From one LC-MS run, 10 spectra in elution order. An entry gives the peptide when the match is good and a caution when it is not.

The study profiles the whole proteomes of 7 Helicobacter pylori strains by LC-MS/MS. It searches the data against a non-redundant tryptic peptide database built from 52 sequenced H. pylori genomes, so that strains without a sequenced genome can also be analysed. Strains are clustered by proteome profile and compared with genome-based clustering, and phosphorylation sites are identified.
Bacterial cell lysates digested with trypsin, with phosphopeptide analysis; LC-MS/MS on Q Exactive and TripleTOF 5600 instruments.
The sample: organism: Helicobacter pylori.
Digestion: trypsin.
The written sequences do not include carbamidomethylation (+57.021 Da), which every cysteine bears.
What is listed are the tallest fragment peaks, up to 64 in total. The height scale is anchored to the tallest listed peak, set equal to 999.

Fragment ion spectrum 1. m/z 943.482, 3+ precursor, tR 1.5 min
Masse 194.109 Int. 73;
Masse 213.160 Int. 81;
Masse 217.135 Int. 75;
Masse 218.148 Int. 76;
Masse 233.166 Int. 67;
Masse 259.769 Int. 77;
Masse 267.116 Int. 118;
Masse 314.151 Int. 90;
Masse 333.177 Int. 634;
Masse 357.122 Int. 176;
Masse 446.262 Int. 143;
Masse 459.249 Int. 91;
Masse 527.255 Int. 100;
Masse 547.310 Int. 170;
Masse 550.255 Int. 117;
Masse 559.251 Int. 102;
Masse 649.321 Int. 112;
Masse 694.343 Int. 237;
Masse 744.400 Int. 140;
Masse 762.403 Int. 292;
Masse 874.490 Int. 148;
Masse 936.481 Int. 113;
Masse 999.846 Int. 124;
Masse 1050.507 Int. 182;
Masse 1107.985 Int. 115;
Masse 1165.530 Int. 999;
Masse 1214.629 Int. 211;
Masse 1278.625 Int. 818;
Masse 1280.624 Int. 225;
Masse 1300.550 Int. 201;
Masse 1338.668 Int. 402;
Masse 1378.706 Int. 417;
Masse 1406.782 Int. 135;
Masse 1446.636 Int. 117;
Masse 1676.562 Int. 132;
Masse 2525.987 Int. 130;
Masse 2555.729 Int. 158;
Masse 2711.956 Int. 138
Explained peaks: 213.160 = b2; 333.177 = y3; 446.262 = y4; 547.310 = y5; 649.321 = b6; 694.343 = y6; 744.400 = b7-H2O; 762.403 = b7; 1050.507 = y9; 1165.530 = y10; 1214.629 = y11-CH4SO; 1278.625 = y11; 1338.668 = b13
Hits: {"LVSSDFISSPFSAIVIDDQIM(+15.99)TIGEK": "55%", "LVSSDFISSPFSAVIIDDQIM(+15.99)TIGEK": "35%"}
More than one peptide fits the precursor and some of the fragments.

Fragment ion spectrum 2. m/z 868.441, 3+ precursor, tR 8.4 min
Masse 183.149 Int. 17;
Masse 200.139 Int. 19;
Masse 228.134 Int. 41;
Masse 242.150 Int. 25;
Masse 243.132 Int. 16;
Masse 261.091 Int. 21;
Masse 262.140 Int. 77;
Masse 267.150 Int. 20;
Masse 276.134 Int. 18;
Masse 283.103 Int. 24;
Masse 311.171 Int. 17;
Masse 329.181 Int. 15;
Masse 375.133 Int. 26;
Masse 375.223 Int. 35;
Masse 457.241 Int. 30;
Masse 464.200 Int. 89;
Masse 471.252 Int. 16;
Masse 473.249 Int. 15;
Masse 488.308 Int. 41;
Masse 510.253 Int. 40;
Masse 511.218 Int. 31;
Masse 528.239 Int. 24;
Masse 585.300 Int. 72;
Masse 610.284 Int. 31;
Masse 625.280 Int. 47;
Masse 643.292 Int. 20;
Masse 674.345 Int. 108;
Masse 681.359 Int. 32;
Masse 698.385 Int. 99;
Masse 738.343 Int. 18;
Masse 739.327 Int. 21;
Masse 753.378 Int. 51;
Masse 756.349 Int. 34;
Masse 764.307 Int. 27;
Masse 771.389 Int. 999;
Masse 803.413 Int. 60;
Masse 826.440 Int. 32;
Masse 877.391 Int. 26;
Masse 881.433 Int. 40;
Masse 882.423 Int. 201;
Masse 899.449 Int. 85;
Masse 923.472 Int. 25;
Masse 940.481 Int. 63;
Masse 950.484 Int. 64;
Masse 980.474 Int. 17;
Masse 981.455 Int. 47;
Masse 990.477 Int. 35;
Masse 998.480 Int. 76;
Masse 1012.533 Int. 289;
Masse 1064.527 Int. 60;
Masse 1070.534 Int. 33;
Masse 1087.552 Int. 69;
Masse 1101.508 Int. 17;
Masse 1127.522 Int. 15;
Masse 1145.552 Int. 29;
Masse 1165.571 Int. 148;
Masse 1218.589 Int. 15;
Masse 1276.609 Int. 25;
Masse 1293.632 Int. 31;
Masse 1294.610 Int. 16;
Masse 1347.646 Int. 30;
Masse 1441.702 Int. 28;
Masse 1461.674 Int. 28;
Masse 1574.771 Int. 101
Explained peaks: 200.139 = a2; 228.134 = b2; 242.150 = int(QI); 262.140 = y2; 311.171 = b3-H2O; 329.181 = b3; 457.241 = b4; 464.200 = y4; 510.253 = int(PPISD); 585.300 = b5; 625.280 = int(PPISDD); 681.359 = b6-NH3; 698.385 = b6; 753.378 = y7-H2O; 771.389 = y7; 826.440 = b7; 881.433 = y8-H2O; 882.423 = y8-NH3; 899.449 = y8; 940.481 = b8; 1012.533 = y9; 1064.527 = y18-H2O 2+; 1070.534 = b9-NH3; 1087.552 = b9
Hits: {"INTQQIQNFM(+15.99)ENIIQPPISDDK isolated at M+1": "90%"}
Mods: oxidation on M10; Monoisotopic mass: 2601.2745 Da; Order not shown by the fragments: I1-N2, M10-I13, P16-I18, S19-D20, D21-K22

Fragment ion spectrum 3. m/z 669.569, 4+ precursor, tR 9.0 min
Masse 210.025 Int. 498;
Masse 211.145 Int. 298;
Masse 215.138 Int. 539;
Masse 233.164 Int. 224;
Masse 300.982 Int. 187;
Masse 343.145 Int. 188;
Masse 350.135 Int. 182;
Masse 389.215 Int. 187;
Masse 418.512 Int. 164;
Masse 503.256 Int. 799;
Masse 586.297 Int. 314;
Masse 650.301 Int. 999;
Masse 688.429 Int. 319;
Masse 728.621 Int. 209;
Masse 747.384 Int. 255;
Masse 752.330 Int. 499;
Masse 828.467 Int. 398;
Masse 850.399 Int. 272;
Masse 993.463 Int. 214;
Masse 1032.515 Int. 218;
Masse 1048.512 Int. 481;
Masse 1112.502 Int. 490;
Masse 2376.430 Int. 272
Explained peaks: 211.145 = int(PI); 215.138 = b2; 350.135 = int(FDS); 389.215 = y3; 503.256 = y4; 586.297 = y5-CH4SO; 650.301 = y5; 752.330 = b6; 850.399 = y7; 993.463 = b8; 1112.502 = y9
Hits: {"ITNEM(+15.99)FIQMTQPIFDSLM(+15.99)NVDR": "75%", "ITNEM(+15.99)FIQMTQPIYDSLMNVDR": "10%"}
More than one peptide fits the precursor and some of the fragments.

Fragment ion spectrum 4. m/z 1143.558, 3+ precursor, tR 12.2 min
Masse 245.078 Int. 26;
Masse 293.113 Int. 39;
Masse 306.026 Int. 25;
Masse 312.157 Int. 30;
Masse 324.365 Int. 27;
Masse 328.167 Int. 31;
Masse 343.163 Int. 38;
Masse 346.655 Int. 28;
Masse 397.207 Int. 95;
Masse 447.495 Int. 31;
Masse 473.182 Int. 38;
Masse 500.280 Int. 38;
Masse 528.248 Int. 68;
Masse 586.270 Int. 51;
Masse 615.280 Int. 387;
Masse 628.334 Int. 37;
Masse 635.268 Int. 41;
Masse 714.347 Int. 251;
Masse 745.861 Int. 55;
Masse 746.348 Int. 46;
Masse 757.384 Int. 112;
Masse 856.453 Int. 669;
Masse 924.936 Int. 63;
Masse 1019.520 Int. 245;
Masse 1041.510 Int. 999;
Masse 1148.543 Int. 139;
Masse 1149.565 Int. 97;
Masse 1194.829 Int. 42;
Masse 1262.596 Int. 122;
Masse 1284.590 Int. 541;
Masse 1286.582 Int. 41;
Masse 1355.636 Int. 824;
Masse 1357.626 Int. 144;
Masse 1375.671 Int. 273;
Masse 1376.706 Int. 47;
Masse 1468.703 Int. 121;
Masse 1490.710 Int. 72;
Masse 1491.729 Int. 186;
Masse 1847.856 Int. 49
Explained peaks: 245.078 = int(ED); 293.113 = int(YE); 328.167 = int(PMV); 397.207 = y3; 500.280 = b4; 528.248 = y4; 615.280 = y5; 628.334 = b5; 714.347 = y6; 745.861 = b12 2+; 757.384 = b6; 856.453 = b7; 1019.520 = b8; 1041.510 = y9; 1148.543 = b9; 1262.596 = b10; 1284.590 = y11; 1355.636 = y12; 1375.671 = b11; 1468.703 = y13; 1490.710 = b12; 1847.856 = b15
Hits: {"RTEIQEVYENIDIEDLIANEPMVVSMSYK": "99%"}
Mods: none; Monoisotopic mass: 3427.6527 Da; Order not shown by the fragments: R1-I4, I13-D15, N19-E20, P21-V23, S27-K29

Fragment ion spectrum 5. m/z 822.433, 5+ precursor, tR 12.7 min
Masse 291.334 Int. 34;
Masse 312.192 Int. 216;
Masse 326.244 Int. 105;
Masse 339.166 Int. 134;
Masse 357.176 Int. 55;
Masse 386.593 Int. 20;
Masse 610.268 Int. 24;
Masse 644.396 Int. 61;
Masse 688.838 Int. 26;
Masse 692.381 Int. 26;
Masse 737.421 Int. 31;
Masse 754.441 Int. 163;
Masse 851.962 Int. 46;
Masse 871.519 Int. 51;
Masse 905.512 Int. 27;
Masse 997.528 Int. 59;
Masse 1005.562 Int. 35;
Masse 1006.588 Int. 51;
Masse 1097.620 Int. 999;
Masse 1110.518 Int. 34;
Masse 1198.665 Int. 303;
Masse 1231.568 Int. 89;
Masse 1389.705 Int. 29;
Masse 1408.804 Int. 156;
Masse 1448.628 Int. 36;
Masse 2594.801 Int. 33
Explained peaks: 312.192 = int(PIT); 326.244 = b3; 339.166 = int(ENI-H2O); 357.176 = int(ENI); 644.396 = y6; 737.421 = b7-NH3; 754.441 = b7; 871.519 = y8; 905.512 = b9-NH3; 1005.562 = b10-H2O; 1097.620 = y10; 1198.665 = y11; 1408.804 = y13
Hits: {"VILINSNPATVMTDPEFSHQTYIQPITPENIAAIIEK": "60%", "anything else": "40%"}

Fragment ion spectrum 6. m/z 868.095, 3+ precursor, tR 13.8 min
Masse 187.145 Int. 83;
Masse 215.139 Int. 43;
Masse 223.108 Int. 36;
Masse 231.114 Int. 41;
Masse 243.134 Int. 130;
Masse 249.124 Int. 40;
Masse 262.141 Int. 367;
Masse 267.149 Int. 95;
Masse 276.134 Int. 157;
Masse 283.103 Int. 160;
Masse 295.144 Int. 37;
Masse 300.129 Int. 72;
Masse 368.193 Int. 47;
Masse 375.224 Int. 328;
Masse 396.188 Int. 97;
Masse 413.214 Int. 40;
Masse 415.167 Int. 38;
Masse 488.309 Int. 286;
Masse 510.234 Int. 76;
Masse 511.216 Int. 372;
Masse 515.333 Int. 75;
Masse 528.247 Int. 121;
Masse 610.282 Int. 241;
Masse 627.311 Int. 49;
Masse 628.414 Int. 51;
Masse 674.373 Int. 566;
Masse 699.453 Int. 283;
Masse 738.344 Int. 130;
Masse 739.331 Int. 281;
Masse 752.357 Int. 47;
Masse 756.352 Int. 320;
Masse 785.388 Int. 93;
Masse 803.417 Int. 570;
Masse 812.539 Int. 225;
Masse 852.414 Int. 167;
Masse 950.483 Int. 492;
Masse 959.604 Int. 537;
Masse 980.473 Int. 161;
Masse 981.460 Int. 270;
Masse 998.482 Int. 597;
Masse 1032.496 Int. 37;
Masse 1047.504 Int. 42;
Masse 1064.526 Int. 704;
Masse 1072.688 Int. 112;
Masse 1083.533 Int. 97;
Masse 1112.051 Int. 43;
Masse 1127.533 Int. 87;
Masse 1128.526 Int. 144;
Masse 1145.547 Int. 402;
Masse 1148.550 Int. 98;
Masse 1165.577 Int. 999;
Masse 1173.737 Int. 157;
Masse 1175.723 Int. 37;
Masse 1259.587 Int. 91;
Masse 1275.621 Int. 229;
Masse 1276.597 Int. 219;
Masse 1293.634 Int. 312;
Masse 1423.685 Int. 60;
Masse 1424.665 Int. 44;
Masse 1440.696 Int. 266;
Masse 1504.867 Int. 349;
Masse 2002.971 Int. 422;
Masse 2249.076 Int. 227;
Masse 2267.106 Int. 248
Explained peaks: 223.108 = y2; 510.234 = b6-H2O; 511.216 = b6-NH3; 528.247 = b6; 1083.533 = b18 2+; 2002.971 = b17; 2249.076 = b19-H2O; 2267.106 = b19
Hits: {"ANGADVDYRRLYAFYINYTIGF": "60%", "anything else": "40%"}
Probable co-eluting peptide: ETPSM(+15.99)TLFIALNLIR/2 at m/z 867.98, with 515.333 = y4; 699.453 = y6; 812.539 = y7; 1173.737 = y10; 1504.867 = y13

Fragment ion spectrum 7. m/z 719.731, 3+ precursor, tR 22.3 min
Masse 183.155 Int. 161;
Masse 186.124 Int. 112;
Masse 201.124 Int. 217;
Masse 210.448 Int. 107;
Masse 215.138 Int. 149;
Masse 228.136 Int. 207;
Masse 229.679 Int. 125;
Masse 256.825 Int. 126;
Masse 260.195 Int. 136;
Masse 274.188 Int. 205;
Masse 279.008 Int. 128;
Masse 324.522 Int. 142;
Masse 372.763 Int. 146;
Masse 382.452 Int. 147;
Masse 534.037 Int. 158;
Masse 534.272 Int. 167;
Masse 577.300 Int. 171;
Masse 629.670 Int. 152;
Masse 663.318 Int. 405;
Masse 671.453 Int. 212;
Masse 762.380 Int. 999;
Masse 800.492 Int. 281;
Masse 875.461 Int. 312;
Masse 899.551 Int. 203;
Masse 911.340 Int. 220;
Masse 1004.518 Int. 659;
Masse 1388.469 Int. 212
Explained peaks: 260.195 = y2; 671.453 = y7; 800.492 = y8; 899.551 = y9
Hits: {"SSSENLSVGLGLNVEGLLGALK": "60%", "anything else": "40%"}

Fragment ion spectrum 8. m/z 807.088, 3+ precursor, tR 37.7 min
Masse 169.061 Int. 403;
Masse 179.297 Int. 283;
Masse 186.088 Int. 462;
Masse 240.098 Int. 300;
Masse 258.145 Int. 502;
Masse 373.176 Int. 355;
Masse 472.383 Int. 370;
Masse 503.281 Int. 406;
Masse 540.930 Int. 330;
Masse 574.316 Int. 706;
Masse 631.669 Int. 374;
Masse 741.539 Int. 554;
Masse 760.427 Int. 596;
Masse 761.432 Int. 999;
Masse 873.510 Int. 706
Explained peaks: 169.061 = b2-NH3; 186.088 = b2; 240.098 = b3-NH3; 258.145 = y2-H2O; 373.176 = y3-NH3; 503.281 = y4; 574.316 = y5; 760.427 = y7; 873.510 = y8
Hits: {"NAASLSADGALNLYNALSVALNEK": "60%", "anything else": "40%"}

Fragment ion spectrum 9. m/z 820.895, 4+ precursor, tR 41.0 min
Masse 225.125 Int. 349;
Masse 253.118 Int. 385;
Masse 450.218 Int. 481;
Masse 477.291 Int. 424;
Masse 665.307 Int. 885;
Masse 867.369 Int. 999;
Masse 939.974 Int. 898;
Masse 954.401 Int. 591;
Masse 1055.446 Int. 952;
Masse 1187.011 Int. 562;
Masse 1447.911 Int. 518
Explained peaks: 450.218 = y4; 477.291 = b4-H2O; 665.307 = y6; 867.369 = y8; 939.974 = b17 2+; 954.401 = y9; 1055.446 = y10
Hits: {"IRPQTIAAEDTLHDM(+15.99)GIFSITSSDSQAM(+15.99)GR": "60%", "anything else": "40%"}

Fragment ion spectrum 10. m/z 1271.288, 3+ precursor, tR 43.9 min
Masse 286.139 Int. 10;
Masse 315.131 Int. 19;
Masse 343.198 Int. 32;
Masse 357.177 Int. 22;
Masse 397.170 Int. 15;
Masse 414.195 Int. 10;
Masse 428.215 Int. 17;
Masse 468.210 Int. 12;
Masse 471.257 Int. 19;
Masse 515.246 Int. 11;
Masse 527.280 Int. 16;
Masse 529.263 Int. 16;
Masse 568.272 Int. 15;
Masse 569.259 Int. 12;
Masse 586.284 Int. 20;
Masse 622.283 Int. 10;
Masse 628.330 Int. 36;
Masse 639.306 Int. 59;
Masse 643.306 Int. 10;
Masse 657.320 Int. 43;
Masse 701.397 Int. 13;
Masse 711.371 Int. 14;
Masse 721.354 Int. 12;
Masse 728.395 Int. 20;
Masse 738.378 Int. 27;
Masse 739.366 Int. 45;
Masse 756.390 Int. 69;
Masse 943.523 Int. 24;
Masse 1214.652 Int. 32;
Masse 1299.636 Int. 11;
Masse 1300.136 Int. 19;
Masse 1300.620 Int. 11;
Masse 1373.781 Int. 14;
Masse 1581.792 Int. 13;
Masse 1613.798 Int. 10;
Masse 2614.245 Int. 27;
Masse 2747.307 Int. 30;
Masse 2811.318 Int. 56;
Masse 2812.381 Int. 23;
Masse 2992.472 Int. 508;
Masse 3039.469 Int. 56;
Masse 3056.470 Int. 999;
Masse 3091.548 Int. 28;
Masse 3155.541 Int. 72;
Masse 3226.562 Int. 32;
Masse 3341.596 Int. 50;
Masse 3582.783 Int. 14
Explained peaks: 286.139 = int(DAV); 315.131 = int(QDA); 343.198 = b3; 357.177 = int(LQD); 428.215 = int(LQDA); 471.257 = b4; 568.272 = b5-H2O; 569.259 = b5-NH3; 586.284 = b5; 639.306 = b6-H2O; 657.320 = b6; 701.397 = y6; 728.395 = a7; 738.378 = b7-H2O; 739.366 = b7-NH3; 756.390 = b7; 943.523 = y8; 1214.652 = y10; 1299.636 = y22 2+; 1300.136 = y22 2+ isotope; 1581.792 = y28-CH4SO 2+; 1613.798 = y28 2+; 2812.381 = y24; 2992.472 = y26-CH4SO; 3039.469 = y26-NH3; 3056.470 = y26; 3091.548 = y27-CH4SO; 3155.541 = y27; 3226.562 = y28; 3341.596 = y29; 3582.783 = y31
Hits: {"TQLQDAVPM(+15.99)TLGQEFETYALMVDRDIEQVLDAR": "55%", "TQLQDAVPMTLGQEFETYALM(+15.99)VDRDIEQVLDAR": "35%"}
The fragments leave the site open.